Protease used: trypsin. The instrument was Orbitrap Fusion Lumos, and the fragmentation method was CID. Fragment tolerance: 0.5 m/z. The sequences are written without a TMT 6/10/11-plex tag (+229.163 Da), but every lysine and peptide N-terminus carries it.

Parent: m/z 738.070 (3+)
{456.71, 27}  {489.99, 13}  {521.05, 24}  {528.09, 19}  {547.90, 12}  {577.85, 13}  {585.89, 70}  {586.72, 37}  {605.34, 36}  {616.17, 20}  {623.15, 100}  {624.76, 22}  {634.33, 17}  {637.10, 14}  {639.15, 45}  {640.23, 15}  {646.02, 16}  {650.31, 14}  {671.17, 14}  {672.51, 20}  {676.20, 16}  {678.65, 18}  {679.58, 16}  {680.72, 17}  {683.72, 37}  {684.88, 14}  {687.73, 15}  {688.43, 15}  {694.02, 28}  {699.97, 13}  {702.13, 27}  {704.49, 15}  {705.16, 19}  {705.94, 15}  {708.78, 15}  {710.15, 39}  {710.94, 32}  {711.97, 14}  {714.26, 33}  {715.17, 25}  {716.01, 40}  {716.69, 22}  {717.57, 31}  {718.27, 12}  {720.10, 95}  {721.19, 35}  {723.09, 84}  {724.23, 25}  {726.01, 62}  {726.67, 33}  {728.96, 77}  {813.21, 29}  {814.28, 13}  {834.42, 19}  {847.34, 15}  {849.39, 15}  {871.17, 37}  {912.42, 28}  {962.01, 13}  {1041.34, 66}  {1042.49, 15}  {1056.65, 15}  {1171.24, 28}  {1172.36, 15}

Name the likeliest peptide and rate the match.
ELLEVVEPEVLQDSLDR (0.99)

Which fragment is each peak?
489.99 -> y4, 605.34 -> y5, 1171.24 -> y10, 585.89 -> y10²⁺, 871.17 -> y15²⁺, 714.26 -> b4, 813.21 -> b5, 912.42 -> b6, 1041.34 -> b7, 634.33 -> b9²⁺, 683.72 -> b10²⁺, 962.01 -> b15²⁺, 1042.49 -> b7 13C, 1172.36 -> y10 13C

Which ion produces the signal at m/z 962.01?
Ion: b15²⁺. m/z: 962.01. Corresponds to the first 15 residues (ELLEVVEPEVLQDSL), charge 2+.